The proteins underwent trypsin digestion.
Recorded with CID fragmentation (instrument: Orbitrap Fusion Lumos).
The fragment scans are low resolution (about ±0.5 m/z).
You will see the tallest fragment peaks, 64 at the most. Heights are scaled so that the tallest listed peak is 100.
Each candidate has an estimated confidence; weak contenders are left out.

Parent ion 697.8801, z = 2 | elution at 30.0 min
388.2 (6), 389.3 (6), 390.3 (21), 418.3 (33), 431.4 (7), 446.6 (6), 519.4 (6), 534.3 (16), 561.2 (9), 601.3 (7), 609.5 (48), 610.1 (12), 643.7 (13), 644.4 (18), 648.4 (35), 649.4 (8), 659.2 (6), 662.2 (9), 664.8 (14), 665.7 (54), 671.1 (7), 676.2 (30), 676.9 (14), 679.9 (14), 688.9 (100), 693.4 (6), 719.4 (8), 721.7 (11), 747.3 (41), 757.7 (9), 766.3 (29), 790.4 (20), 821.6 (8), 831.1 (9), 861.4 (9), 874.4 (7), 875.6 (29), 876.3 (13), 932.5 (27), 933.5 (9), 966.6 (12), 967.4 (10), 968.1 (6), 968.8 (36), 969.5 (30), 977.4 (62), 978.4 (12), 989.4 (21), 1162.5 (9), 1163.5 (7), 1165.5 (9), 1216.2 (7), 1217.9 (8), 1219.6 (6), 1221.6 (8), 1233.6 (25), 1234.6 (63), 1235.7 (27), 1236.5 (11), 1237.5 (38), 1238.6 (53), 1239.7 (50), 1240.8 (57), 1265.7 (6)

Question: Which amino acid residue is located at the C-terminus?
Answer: Arginine (R).

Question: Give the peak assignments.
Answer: 534.3 y6, 676.2 y8, 747.3 y9, 876.3 y10, 977.4 y11, 418.3 b1, 519.4 b2, 648.4 b3, 719.4 b4, 790.4 b5, 861.4 b6, 932.5 b7, 989.4 b8, 388.2 y4-H2O, 659.2 y8-NH3, 390.3 a1, 688.9 p-H2O²⁺, 649.4 b3 isotope, 933.5 b7 isotope, 978.4 y11 isotope

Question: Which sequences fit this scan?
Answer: (+304.21)-LTEAAAAGSGSR - 99%